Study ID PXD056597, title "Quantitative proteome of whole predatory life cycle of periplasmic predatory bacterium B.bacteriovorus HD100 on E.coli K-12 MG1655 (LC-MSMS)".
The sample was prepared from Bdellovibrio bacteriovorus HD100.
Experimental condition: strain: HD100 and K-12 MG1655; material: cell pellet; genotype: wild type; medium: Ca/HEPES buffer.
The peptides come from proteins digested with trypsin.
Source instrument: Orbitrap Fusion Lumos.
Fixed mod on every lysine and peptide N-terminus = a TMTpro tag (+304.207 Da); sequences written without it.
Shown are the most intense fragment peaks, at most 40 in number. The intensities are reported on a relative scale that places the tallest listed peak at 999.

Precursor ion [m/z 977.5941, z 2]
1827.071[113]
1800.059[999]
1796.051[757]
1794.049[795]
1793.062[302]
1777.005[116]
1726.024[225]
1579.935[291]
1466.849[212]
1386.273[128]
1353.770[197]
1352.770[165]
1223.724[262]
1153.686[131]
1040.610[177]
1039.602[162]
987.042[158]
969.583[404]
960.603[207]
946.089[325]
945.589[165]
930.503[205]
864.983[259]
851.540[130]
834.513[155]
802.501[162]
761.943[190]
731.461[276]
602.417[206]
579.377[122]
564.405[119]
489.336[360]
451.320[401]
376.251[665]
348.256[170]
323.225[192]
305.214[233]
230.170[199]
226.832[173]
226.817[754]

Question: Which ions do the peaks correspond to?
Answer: y1 +K at 451.32; y4 +PFR at 851.54; y6 +GM at 1039.60; y8 +AL at 1223.72; y9 +E at 1352.77; b1 +A at 376.25; b2 +L at 489.34; b3 +L at 602.42; b4 +E at 731.46; b5 +A at 802.50; y4-NH3 at 834.51; a1 at 348.26; tag ion at 305.21; y6 M+1 at 1040.61; y9 M+1 at 1353.77

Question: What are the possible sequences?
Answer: ALLEALGMPFRK (99%)

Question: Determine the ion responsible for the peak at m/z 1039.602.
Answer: mz=1039.602; ion=y6; description=the last 6 residues (GMPFRK), charge 1+